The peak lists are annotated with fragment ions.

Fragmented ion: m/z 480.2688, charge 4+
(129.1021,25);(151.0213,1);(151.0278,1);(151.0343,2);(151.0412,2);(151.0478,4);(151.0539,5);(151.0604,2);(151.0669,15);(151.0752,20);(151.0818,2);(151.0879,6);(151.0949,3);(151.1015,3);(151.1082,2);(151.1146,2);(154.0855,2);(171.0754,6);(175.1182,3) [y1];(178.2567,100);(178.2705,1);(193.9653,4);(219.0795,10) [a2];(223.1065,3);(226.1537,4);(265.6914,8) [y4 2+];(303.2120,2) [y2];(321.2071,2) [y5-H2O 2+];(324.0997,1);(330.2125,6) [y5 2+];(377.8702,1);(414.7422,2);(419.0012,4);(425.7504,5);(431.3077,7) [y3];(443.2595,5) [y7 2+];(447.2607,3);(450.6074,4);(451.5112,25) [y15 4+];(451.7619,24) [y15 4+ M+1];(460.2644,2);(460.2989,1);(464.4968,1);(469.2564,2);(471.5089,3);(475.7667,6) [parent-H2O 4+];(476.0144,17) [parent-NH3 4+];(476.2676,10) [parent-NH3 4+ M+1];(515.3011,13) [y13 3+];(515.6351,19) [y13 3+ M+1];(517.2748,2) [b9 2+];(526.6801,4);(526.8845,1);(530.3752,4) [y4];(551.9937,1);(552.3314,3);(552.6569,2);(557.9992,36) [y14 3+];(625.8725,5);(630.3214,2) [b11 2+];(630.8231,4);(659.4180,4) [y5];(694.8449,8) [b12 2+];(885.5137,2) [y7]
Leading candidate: DMKVRKSSTPEEVKKR (prob. 0.99)
Molecular formula: C80H144N26O26S | Precursor error: -0.3 ppm | Protein: Cofilin-1 (CFL1, P23528) | Taxon: Homo sapiens | Neutral mass: 1917.046 Da | Order not shown by the fragments: V4-T9, P10-E11

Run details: Biological source: Homo sapiens. Recorded for this sample: material: brain tumor tissue; clinical group: medulloblastoma; extract: HLA class II immunoprecipitation (Tü39 and L243). The spectra come from peptides that were not subjected to protease digestion. Peptides were fragmented with HCD and the spectra were recorded on Orbitrap Fusion Lumos.